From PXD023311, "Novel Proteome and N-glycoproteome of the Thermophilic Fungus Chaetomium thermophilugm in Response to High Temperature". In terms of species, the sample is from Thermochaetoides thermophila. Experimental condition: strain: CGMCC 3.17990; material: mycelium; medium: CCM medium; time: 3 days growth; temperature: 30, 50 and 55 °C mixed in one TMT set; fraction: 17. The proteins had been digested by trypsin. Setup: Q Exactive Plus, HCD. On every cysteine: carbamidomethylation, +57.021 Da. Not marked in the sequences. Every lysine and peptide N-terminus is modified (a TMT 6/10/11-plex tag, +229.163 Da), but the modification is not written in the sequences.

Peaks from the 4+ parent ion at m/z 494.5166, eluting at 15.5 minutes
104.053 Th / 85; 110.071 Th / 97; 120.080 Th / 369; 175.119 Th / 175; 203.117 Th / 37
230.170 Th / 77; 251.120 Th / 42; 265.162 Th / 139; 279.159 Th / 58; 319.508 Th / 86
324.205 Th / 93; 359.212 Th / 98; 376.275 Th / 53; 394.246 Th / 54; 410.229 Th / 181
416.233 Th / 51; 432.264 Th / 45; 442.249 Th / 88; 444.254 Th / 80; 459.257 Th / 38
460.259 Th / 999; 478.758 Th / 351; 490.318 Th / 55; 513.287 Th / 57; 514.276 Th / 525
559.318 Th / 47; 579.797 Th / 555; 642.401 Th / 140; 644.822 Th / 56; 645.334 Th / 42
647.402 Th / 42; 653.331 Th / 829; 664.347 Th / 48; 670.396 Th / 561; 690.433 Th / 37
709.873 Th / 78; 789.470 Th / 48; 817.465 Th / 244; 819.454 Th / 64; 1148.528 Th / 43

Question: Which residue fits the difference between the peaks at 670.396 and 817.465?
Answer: The observed gap, 147.069, agrees with the residue mass of phenylalanine (F), 147.068.

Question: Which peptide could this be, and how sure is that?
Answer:
* ETPIFMAHGDKDR	firm, 99%

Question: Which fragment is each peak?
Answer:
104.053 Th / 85 [imm M]; 110.071 Th / 97 [imm H]; 120.080 Th / 369 [imm F]; 175.119 Th / 175 [y1]; 203.117 Th / 37 [unknown]
230.170 Th / 77 [cleaved tag]; 251.120 Th / 42 [unknown]; 265.162 Th / 139 [unknown]; 279.159 Th / 58 [unknown]; 319.508 Th / 86 [y6^3+]
324.205 Th / 93 [y3^2+]; 359.212 Th / 98 [b1]; 376.275 Th / 53 [unknown]; 394.246 Th / 54 [unknown]; 410.229 Th / 181 [y5^2+]
416.233 Th / 51 [unknown]; 432.264 Th / 45 [a2]; 442.249 Th / 88 [b2-H2O]; 444.254 Th / 80 [unknown]; 459.257 Th / 38 [internal TPIF]
460.259 Th / 999 [b2]; 478.758 Th / 351 [y6^2+]; 490.318 Th / 55 [unknown]; 513.287 Th / 57 [unknown]; 514.276 Th / 525 [y7^2+]
559.318 Th / 47 [unknown]; 579.797 Th / 555 [y8^2+]; 642.401 Th / 140 [a4]; 644.822 Th / 56 [y9-NH3^2+]; 645.334 Th / 42 [internal GDKD]
647.402 Th / 42 [y3]; 653.331 Th / 829 [y9^2+]; 664.347 Th / 48 [unknown]; 670.396 Th / 561 [b4]; 690.433 Th / 37 [unknown]
709.873 Th / 78 [y10^2+]; 789.470 Th / 48 [a5]; 817.465 Th / 244 [b5]; 819.454 Th / 64 [y5]; 1148.528 Th / 43 [unknown]

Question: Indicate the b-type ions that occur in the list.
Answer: b1, b2, b4 and b5.

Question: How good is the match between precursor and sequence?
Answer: m/z (calc) = 494.5172; error = -1.3 ppm.

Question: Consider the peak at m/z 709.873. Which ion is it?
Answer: The ion at m/z 709.873 is y10^2+, corresponding to the last 10 residues (IFMAHGDKDR), charge 2+.

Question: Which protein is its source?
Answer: Acyl-protein thioesterase 1 (CTHT_0012390, G0S154, Chaetomium thermophilum), residues 172 to 184.